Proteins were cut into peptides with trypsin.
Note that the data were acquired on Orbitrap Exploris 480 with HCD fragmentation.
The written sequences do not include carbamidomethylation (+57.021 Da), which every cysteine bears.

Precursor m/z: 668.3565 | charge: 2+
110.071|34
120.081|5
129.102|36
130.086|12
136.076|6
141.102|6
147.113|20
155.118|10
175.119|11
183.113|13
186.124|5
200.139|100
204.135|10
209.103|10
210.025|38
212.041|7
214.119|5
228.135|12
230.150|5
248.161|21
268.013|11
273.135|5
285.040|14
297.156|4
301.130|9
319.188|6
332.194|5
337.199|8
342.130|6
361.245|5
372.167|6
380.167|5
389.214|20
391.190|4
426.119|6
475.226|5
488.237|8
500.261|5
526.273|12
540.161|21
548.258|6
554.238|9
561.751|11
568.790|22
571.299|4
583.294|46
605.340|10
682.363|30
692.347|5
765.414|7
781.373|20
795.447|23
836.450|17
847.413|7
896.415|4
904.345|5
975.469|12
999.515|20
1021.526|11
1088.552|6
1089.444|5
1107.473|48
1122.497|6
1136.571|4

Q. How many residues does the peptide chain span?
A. Peptide length = 11 residues.

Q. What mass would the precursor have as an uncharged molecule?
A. The calculation (m/z − 1.00728) × 2 returns 1334.698 Da.

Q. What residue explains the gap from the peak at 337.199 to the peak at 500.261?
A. Peak-to-peak difference 163.062; matches tyrosine (Y), residue mass 163.063.

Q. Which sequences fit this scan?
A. KAHYAFEQITK - 99%

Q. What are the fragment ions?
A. 147.113 y1 | 248.161 y2 | 361.245 y3 | 765.414 y6 | 836.450 y7 | 999.515 y8 | 1136.571 y9 | 568.790 y9^2+ | 200.139 b2 | 337.199 b3 | 500.261 b4 | 571.299 b5 | 847.413 b7 | 975.469 b8 | 488.237 b8^2+ | 1088.552 b9 | 129.102 y1-H2O | 130.086 y1-NH3 | 230.150 y2-H2O | 183.113 b2-NH3 | 319.188 b3-H2O | 372.167 AHY internal | 110.071 Imm-H | 120.081 Imm-F | 136.076 Imm-Y

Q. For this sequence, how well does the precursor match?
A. The error is +0.1 ppm relative to the theoretical m/z of 668.3564.

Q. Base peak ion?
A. At m/z 200.139 the ion is b2, which denotes the first 2 residues (KA), charge 1+.

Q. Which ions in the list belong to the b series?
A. b2, b3, b4, b5, b7, b8 and b9.

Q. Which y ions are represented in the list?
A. y1, y2, y3, y6, y7, y8 and y9.